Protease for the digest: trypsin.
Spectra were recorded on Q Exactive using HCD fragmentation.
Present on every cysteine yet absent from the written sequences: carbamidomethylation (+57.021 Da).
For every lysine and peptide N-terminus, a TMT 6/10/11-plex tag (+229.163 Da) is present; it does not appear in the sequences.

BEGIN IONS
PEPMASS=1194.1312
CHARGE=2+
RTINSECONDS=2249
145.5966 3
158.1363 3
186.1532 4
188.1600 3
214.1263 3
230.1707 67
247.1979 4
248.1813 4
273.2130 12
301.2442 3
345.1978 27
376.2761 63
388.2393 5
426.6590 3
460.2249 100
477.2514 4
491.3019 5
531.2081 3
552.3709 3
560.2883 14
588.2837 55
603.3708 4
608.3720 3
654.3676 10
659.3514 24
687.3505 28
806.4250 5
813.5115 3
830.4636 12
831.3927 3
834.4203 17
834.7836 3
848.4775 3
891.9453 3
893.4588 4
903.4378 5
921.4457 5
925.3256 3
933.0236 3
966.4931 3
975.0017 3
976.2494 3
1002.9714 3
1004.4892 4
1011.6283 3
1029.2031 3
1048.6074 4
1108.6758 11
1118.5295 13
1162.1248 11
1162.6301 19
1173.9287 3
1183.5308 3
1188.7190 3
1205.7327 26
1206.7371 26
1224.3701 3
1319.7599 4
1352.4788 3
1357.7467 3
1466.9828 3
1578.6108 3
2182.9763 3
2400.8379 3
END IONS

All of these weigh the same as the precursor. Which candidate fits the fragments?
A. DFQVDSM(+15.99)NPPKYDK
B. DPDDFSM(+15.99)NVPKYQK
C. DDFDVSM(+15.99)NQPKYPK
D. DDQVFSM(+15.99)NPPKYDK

Choice D, DDQVFSM(+15.99)NPPKYDK.

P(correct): 99%
Labelled peaks: y1 +K (376.28), y2 +D (491.30), y3 +Y (654.37), y4 +K (1011.63), y5 +P (1108.68), y6 +P (1205.73), y7 +N (1319.76), b1 +D (345.20), b2 +D (460.22), b3 +Q (588.28), b4 +V (687.35), b5 +F (834.42), b6 +S (921.45), b6-H2O (903.44), b7-CH4SO (1004.49), b8-CH4SO (1118.53), a3 (560.29), a5 (806.43), a6 (893.46), precursor-CH4SO^2 (1162.12), internal PPK (552.37), internal PPKYD (830.46), tag ion (230.17), precursor-CH4SO^2+i (1162.63), y6+i (1206.74)